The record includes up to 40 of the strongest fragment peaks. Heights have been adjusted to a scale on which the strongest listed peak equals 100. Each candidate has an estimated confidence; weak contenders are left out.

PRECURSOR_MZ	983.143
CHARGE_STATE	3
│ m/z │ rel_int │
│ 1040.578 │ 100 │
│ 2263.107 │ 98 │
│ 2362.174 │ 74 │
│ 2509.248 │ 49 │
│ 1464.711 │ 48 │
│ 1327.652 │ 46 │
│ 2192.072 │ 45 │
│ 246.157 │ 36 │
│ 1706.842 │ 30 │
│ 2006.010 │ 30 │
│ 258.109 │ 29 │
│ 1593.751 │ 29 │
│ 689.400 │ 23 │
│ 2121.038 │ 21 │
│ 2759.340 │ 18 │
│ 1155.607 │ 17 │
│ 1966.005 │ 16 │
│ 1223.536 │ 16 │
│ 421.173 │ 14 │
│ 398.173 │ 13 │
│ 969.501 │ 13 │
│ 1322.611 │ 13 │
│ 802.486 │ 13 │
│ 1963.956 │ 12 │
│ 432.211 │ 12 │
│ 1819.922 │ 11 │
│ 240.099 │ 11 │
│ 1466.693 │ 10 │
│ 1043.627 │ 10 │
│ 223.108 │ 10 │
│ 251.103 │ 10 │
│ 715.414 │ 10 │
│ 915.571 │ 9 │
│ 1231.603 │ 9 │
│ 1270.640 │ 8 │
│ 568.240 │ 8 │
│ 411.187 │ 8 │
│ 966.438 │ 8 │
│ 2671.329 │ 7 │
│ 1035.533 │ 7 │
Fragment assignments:
  223.108 int SY-CO
  246.157 y2
  251.103 int SY
  258.109 b3-H2O
  398.173 int SYF
  421.173 b4-H2O
  568.240 b5-H2O
  715.414 y6
  1040.578 y9
  1155.607 y10
  1270.640 y11
  1327.652 y12
  1464.711 y13
  1593.751 y14
  1706.842 y15
  1819.922 y16
  2006.010 y17
  2121.038 y18
  2192.072 y19
  2263.107 y20
  2362.174 y21
  2509.248 y22
  2759.340 y24
Match: STSYFVAADWLIEHGDDPEVQIIDAR
Est. probability: 99%
Modifications: none | Molecular formula: C132H195N33O44 | Theoretical neutral mass: 2946.4036 Da | Bond coverage: 17 of 25 | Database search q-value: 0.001 | Measured neutral mass: 2946.407 Da | Residues the ladder does not order: S1-T2, S3-Y4, P18-V20, Q21-D24, A25-R26

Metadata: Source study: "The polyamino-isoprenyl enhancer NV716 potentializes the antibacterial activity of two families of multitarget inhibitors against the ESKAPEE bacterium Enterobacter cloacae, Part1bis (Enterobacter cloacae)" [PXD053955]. Sample source (organism): Enterobacter cloacae. The sample: strain: ATCC 23355; material: cell lysate; extract: streptavidin enrichment of click-labelled proteins. The protease used was trypsin. The measurements were made on Q Exactive Plus. Where isotope peaks gave a fragment's charge, it was converted to its singly charged m/z.